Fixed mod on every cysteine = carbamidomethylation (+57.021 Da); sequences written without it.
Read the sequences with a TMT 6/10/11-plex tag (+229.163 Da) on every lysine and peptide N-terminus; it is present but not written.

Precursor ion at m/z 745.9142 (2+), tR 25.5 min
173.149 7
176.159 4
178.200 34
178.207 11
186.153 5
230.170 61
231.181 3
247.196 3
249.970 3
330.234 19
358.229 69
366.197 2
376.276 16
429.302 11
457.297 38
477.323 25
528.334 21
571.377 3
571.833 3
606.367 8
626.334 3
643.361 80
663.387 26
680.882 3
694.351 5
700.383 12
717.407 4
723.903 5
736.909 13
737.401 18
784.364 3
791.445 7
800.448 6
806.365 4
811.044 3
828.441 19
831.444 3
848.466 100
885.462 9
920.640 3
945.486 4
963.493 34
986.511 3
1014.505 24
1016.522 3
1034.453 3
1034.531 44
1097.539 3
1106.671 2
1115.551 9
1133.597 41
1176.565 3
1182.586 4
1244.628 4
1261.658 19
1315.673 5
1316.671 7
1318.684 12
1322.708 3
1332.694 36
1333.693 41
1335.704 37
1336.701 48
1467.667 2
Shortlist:
#1 QVAN(deam)GQGETK	very high
Monoisotopic mass: 1489.8142 Da; Precursor mass error: -0.2 ppm; Bonds covered: 9 of 9; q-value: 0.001; Taxon: Mus musculus; Neutral mass: 1489.814 Da; Stretches of unproven order: none
Fragment assignments:
intact tag: 230.170
a(1): 330.234
b(1): 358.229
y(1): 376.276
a(2): 429.302
b(2): 457.297
y(2): 477.323
b(3): 528.334
y(3): 606.367
b(4)-NH3: 626.334
b(4): 643.361
y(4): 663.387
b(5): 700.383
prec-H2O²⁺: 736.909
prec-NH3²⁺: 737.401
y(5): 791.445
a(6): 800.448
b(6): 828.441
y(6)-NH3: 831.444
y(6): 848.466
b(7): 885.462
y(7)-H2O: 945.486
y(7): 963.493
a(8): 986.511
b(8): 1014.505
y(8)-H2O: 1016.522
y(8): 1034.531
b(9)-H2O: 1097.539
b(9): 1115.551
y(9): 1133.597

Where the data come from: Sampled organism(s): Mus musculus. Experimental condition: run type: fraction series; material: liver; genotype: Hlcs floxed; time: 24 h fasted; tmt mix: eGFP-injected control and iCre-injected Hlcs liver knockout; fraction: 21. The proteins were cleaved with trypsin. The spectra come from Orbitrap Fusion Lumos, and fragmentation was by HCD.